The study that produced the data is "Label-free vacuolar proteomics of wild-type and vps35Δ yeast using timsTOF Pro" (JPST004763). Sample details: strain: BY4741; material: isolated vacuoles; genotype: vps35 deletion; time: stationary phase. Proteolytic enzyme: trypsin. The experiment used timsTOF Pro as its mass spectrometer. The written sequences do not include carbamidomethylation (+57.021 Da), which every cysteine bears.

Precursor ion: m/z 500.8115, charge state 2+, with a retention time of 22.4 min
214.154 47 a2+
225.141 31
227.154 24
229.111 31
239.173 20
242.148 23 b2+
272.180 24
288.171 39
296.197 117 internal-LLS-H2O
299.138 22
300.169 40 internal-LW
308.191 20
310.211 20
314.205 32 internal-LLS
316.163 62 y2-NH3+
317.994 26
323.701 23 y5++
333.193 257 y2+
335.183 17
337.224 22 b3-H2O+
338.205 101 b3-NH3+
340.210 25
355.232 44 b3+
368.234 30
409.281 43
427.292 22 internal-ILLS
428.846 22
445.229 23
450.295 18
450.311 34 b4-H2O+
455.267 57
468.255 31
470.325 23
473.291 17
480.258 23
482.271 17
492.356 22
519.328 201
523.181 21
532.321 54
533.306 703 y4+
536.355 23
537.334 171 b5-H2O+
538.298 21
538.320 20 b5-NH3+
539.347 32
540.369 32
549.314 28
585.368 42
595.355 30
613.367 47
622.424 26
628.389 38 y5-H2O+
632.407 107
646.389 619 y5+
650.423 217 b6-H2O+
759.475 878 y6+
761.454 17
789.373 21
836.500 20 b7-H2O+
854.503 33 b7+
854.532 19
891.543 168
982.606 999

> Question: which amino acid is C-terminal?
Lysine, i.e. K.

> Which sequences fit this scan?
QILLSLWK 99%

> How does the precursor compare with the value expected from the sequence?
The theoretical value, m/z 500.8131, yields a relative error of -3.3 ppm.

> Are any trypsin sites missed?
No.

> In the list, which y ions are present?
y2, y4, y5 and y6.

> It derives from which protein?
Regulator of V-ATPase in vacuolar membrane protein 1 (RAV1, P47104), residues 980 to 987.